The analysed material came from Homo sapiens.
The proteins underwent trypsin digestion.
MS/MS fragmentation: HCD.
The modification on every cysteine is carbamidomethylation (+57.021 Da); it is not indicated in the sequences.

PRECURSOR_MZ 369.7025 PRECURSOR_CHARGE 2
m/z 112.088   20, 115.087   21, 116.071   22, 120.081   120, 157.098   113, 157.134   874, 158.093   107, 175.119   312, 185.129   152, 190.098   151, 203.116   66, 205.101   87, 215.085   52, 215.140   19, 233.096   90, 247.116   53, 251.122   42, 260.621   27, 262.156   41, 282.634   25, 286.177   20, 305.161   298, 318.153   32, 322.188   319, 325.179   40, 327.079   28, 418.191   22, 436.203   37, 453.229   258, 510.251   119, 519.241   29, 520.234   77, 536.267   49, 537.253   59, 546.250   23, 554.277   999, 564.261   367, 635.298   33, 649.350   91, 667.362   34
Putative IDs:
* ALTMFR | almost certain, 99%
Calculated mass: 737.3894 Da
Error: +1.4 ppm
Explained intensity: 76%
Bonds covered: 5 of 5
From protein: Perilipin-3 (PLIN3, O60664)
Location: 326-331
Neutral mass: 737.390 Da
Explained peaks: y_4 = 554.277 | a_2 = 157.134 | y_2 = 322.188 | y_1 = 175.119 | y_2-NH3 = 305.161 | y_3 = 453.229 | b_2 = 185.129 | imm F = 120.081 | y_1-NH3 = 158.093 | y_5-H2O = 649.350 | int TM = 233.096 | int TM-CO = 205.101 | y_4-NH3 = 537.253 | int TM-H2O = 215.085 | y_4-H2O = 536.267 | y_5-H2O(2+) = 325.179 | y_3-NH3 = 436.203 | y_5 = 667.362 | b_3 = 286.177 | imm R-NH3 = 112.088 | int LT = 215.140